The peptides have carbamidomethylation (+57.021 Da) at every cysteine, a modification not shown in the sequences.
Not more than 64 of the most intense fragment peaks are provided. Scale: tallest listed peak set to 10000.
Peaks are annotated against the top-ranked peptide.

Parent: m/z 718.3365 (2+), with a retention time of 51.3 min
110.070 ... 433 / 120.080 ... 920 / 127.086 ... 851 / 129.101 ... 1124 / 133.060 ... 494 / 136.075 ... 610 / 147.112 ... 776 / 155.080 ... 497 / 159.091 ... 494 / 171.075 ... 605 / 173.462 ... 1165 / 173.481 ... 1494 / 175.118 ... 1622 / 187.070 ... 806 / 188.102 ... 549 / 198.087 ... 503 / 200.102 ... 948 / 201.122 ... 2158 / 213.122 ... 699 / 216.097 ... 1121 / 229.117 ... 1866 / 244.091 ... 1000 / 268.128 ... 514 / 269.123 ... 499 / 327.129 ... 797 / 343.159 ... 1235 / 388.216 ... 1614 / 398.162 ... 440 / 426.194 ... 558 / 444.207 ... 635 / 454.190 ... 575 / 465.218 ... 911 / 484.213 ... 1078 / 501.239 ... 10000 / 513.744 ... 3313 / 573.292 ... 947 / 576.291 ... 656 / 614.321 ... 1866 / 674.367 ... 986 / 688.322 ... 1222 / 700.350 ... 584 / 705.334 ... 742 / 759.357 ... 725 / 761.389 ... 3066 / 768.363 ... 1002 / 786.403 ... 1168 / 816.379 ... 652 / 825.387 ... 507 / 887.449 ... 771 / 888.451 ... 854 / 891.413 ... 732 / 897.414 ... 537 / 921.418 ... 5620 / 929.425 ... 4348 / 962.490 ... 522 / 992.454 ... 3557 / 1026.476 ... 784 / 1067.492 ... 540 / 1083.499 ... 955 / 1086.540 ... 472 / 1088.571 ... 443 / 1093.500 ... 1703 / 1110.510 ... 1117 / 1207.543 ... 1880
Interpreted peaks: {"175.12": "y1", "501.24": "y4", "614.32": "y5", "761.39": "y6", "921.42": "y7", "992.45": "y8", "1093.50": "y9", "1207.54": "y10", "229.12": "b2", "343.16": "b3", "444.21": "b4", "484.21": "y4-NH3", "426.19": "b4-H2O", "201.12": "a2", "188.10": "internal-NT-CO", "198.09": "internal-NT-H2O", "216.10": "internal-NT", "244.09": "internal-EN", "327.13": "internal-PND", "120.08": "imm(F)"}
Match: VENTACFIPNDR
Certainty: 99%
Molecular formula: C60H94N18O21S; Mass error: +1.6 ppm; Bond coverage: 8 of 11; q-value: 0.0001; Protein: PDZ and LIM domain 7 isoform X1 (ROHU_018839, A0A498N7X2); Measured neutral mass: 1434.658 Da

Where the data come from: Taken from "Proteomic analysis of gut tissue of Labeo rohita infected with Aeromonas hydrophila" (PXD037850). Biological source: Labeo rohita. Sample conditions: material: intestine tissue; treatment: vehicle (PBS injection); time: 48 hours post infection. The digest was prepared with trypsin. Spectra were recorded on Orbitrap Fusion using HCD fragmentation.